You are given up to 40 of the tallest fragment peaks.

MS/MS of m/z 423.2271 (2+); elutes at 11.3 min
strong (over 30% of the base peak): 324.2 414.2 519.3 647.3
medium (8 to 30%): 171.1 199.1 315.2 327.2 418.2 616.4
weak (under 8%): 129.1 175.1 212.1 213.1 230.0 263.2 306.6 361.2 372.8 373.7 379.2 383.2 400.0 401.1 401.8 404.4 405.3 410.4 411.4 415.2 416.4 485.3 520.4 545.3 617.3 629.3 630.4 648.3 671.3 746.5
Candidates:
#1 VVQTGGER [secure]
Elemental formula: C34H60N12O13; Monoisotopic mass: 844.4403 Da; Precursor mass error: -0.7 ppm; Explained intensity: 82%; Bond coverage: 6 of 7; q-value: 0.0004; Species: Clostridioides difficile; Observed mass: 844.440 Da; Order taken from the database: G6-E7
Fragment assignments:
175.1	y(1)
361.2	y(3)
418.2	y(4)
519.3	y(5)
647.3	y(6)
324.2	y(6)²⁺
746.5	y(7)
373.7	y(7)²⁺
199.1	b(2)
327.2	b(3)
485.3	b(5)
671.3	b(7)
629.3	y(6)-H2O
315.2	y(6)-H2O²⁺
171.1	a(2)
414.2	parent-H2O²⁺
520.4	y(5) iso1
648.3	y(6) iso1

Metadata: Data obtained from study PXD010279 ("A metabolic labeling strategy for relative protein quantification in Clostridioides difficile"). Material from Clostridioides difficile 630 was analysed. Recorded for this sample: strain: 630Δerm; material: cells; extract: cytosolic protein fraction; medium: brain heart infusion (BHI) complex medium; time: early stationary phase; internal standard: 15N-labelled cells grown on 15N-CDCM. The sample was digested using trypsin. Instrument = LTQ Orbitrap Velos; fragmentation = CID. Fragment tolerance: 0.5 m/z.